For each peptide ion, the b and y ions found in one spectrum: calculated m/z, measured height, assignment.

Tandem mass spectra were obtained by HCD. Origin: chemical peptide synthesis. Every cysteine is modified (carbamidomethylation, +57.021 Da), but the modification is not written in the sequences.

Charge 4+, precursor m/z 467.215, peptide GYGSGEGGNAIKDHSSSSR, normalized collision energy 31
175.119  5 y1, 221.092  28 b2,
278.114  4 b3, 349.183  6 y3,
436.215  13 y4, 439.216  22 y13+++,
452.218  20 y8++, 482.231  13 y14+++,
501.238  32 y15+++, 508.760  9 y9++,
523.247  19 y5, 530.249  27 y16+++,
544.278  23 y10++, 549.256  37 y17+++,
601.300  9 y11++, 629.810  20 y12++,
658.321  100 y13++, 660.306  14 y6,
722.842  15 y14++, 751.353  40 y15++,
775.333  14 y7, 903.428  10 y8

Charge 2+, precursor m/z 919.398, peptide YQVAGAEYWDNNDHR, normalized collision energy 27
175.119  8 y1, 292.129  100 b2,
312.178  39 y2, 391.198  40 b3,
427.205  5 y3, 462.235  13 b4,
519.256  5 b5, 541.248  5 y4,
560.234  1 y8++, 590.293  9 b6,
655.291  19 y5, 660.274  1 y10++,
688.784  10 y11++, 719.336  13 b7,
724.303  28 y12++, 770.318  22 y6,
773.837  64 y13++, 837.866  11 y14++,
882.399  11 b8, 956.397  37 y7,
1068.479  4 b9, 1119.460  43 y8,
1183.505  2 b10, 1248.503  36 y9,
1319.540  17 y10, 1376.561  59 y11,
1447.599  54 y12, 1526.618  4 b13,
1546.667  30 y13

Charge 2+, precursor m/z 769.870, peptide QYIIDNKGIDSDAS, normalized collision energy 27
106.050  9 y1, 177.087  30 y2,
292.129  100 b2, 379.146  7 y4,
405.213  83 b3, 494.173  10 y5,
518.297  9 b4, 567.767  2 y11++,
580.801  2 b10++, 624.317  3 b11++,
633.324  5 b5, 681.830  11 b12++,
717.349  12 b13++, 747.367  4 b6,
792.373  11 y8, 906.416  45 y9,
932.484  3 b8, 1021.443  79 y10,
1045.568  9 b9, 1134.527  87 y11,
1160.595  5 b10, 1247.611  65 y12,
1247.627  65 b11, 1362.654  3 b12,
1410.675  4 y13

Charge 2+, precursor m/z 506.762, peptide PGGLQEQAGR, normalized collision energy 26
155.081  56 b2, 175.119  51 y1,
212.103  39 b3, 232.140  16 y2,
303.178  20 y3, 325.187  42 b4,
431.236  38 y4, 453.246  18 b5,
560.279  61 y5, 582.288  40 b6,
688.337  94 y6, 858.443  50 y8,
915.464  100 y9

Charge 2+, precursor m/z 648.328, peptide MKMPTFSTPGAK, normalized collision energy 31
147.113  3 y1, 218.150  1 y2,
260.143  38 b2, 275.171  1 y3,
372.224  41 y4, 391.183  51 b3,
453.240  13 y9++, 473.272  5 y5,
518.760  7 y10++, 560.304  8 y6,
582.808  6 y11++, 707.372  8 y7,
808.420  10 y8, 905.473  100 y9,
924.432  1 b8, 1036.513  40 y10,
1164.608  2 y11